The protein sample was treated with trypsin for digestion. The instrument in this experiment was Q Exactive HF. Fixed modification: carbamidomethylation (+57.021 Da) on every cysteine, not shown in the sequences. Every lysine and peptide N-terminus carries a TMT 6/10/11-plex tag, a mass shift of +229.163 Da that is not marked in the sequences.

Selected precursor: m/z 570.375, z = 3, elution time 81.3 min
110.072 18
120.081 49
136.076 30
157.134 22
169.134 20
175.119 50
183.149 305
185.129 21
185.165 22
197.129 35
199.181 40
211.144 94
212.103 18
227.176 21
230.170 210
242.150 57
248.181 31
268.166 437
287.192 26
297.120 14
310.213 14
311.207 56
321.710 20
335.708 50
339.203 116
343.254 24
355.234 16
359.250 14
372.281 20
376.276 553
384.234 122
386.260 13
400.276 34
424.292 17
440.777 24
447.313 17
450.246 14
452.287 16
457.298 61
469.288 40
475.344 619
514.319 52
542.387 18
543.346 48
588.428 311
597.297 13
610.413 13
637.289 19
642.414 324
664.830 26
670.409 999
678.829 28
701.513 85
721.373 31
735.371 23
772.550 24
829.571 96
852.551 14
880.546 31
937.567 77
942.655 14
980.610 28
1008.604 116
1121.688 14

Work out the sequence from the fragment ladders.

Precursor m/z 570.375 at 3+ works out to 1708.103 Da neutral mass.

y series | from C-terminus | start H2O + H+ (19.018):
y1 376.276: +357.258 = K(+229.16)
y2 475.344: +99.068 = V
y3 588.428: +113.084 = L/I
y4 701.513: +113.085 = L/I
y5 772.550: +71.037 = A
y6 829.571: +57.021 = G
y7 942.655: +113.084 = L/I
The whole peptide (MH+) lies 766.46 above the last y ion, matching a stretch that the mass alone does not identify

b ladder (N-terminus first), start = proton (1.007):
b1 287.192: +286.185 = G with the terminal +229.16
b2 400.276: +113.084 = L/I
b3 457.298: +57.022 = G
b4 514.319: +57.021 = G
b? 670.409: +156.090 = a gap that may be R, or G + V (this step gives no order)
b? 880.546: +210.137 = a gap that may be L/I + P (this step gives no order)
b? 937.567: +57.021 = G
b? 1008.604: +71.037 = A
b? 1121.688: +113.084 = L/I
Mass difference, last b ion to MH+ minus H2O: 569.41 = a stretch that the mass alone does not identify

Between the cleavages of b 670.409 and y 942.655, by the precursor mass: 97.05 = P

So far the sequence reads GLGG<156.090>PLGALLVK, with masses in place of the unread parts. Mass does not tell L from I, so L stands for either.

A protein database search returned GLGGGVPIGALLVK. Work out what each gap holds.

- GV: calculated 156.090, observed 156.090
The whole peptide comes to 1708.102 Da, against 1708.103 measured.

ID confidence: 99%
Ions assigned:
376.276,y(1)
475.344,y(2)
588.428,y(3)
701.513,y(4)
772.550,y(5)
829.571,y(6)
942.655,y(7)
287.192,b(1)
400.276,b(2)
457.298,b(3)
514.319,b(4)
670.409,b(6)
880.546,b(8)
937.567,b(9)
1008.604,b(10)
1121.688,b(11)
359.250,y(1)-NH3
372.281,a(2)
642.414,a(6)
852.551,a(8)
980.610,a(10)
157.134,int AL-CO
169.134,int VP-CO
183.149,int PI-CO
185.129,int AL
197.129,int VP
199.181,int LL-CO
211.144,int PI
227.176,int LL
242.150,int IGA
268.166,int PIG
310.213,int VPI
339.203,int PIGA
355.234,int IGAL
452.287,int PIGAL
230.170,intact tag